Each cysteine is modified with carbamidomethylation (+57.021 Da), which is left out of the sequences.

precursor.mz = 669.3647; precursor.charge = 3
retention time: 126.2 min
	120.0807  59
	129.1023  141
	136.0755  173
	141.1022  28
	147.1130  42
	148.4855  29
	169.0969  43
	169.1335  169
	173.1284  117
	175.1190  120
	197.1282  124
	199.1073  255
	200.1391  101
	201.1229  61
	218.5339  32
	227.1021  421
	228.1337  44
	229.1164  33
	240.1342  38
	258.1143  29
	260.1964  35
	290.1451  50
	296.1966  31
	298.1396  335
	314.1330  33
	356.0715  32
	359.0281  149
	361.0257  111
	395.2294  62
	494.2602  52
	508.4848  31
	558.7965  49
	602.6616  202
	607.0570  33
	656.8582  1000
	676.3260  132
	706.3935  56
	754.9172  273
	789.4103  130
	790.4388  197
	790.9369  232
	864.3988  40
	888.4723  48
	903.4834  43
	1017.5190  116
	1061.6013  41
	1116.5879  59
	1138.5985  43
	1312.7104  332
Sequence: ISPEAPVPVVEVIKEEDR (prob. 99%)
Mods: none | Calculated mass: 2005.0732 Da | Precursor mass error: -0.4 ppm | Explained intensity: 79% | Backbone bonds with an ion: 12 of 17 | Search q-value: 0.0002 | Protein: Bifunctional protein HldE (hldE, B9L6V2)
Peak identities: 141.1022 is internal-AP-CO; 169.0969 is internal-AP; 169.1335 is internal-PV-CO; 173.1284 is a2; 175.1190 is y1; 197.1282 is internal-PV; 199.1073 is internal-PE-CO; 201.1229 is b2; 227.1021 is internal-PE; 229.1164 is internal-VE; 290.1451 is y2; 296.1966 is internal-VPV; 298.1396 is internal-PEA; 314.1330 is internal-SPE; 494.2602 is internal-PEAPV; 558.7965 is y9(2+); 602.6616 is y16(3+); 656.8582 is y11(2+); 676.3260 is y5; 706.3935 is y12(2+); 754.9172 is y13(2+); 789.4103 is y6; 790.4388 is y14(2+); 790.9369 is y14(2+)+i; 888.4723 is y7; 903.4834 is y16(2+); 1017.5190 is y8; 1116.5879 is y9; 1312.7104 is y11

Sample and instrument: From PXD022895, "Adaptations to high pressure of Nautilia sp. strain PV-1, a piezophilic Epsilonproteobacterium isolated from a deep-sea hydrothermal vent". The sample is from Nautilia sp. PV-1. The sample: strain: PV-1; material: cells; genome: NZ_CP026530. For digestion, trypsin was used. The instrument was Q Exactive HF.